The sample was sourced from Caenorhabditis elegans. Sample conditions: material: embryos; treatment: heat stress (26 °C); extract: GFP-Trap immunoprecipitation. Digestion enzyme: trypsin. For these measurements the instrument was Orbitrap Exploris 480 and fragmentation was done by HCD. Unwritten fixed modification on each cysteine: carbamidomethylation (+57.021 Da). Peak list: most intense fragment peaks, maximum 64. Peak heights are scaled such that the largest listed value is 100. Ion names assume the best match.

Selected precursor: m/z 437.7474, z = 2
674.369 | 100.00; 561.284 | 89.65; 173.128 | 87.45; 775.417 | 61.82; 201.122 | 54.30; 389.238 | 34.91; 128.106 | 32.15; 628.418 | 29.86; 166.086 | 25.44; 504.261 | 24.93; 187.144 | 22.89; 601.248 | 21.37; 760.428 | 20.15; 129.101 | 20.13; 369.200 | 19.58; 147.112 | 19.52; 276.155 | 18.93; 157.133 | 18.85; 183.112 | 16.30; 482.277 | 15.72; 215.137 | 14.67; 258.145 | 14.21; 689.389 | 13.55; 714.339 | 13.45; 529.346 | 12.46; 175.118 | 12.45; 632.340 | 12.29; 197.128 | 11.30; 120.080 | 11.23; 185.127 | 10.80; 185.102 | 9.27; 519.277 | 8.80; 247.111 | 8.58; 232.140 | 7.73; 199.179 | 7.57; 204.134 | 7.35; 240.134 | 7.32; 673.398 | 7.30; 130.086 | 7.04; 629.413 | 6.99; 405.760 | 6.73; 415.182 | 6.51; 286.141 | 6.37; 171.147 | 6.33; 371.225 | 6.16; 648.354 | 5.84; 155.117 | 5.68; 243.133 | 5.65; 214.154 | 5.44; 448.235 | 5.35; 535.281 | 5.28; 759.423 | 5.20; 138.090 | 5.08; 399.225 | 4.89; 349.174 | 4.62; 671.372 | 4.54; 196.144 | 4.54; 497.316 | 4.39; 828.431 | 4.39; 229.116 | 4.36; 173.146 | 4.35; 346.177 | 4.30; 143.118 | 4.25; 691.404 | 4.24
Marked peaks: y1+ = 147.112, y2+ = 276.155, y3+ = 389.238, y4+ = 504.261, y5+ = 561.284, y6+ = 674.369, y7+ = 775.417, b2+ = 201.122, b4+ = 371.225, y1-H2O+ = 129.101, y1-NH3+ = 130.086, y2-H2O+ = 258.145, b2-H2O+ = 183.112, a2+ = 173.128, int TI-CO = 187.144, int TI-H2O = 197.128, int TI = 215.137, int N[Deamidated]L = 229.116, int LE = 243.133, int IGN[Deamidated]L = 399.225, int GN[Deamidated]LE = 415.182
Best hit: VTIGN[Deamidated]LEK - 99%
Mods: deamidation on N5; Calculated monoisotopic mass: 873.4807 Da; Precursor error: -0.6 ppm; Share of listed intensity explained: 59%; Observed mass: 873.480 Da; Stretches of unproven order: none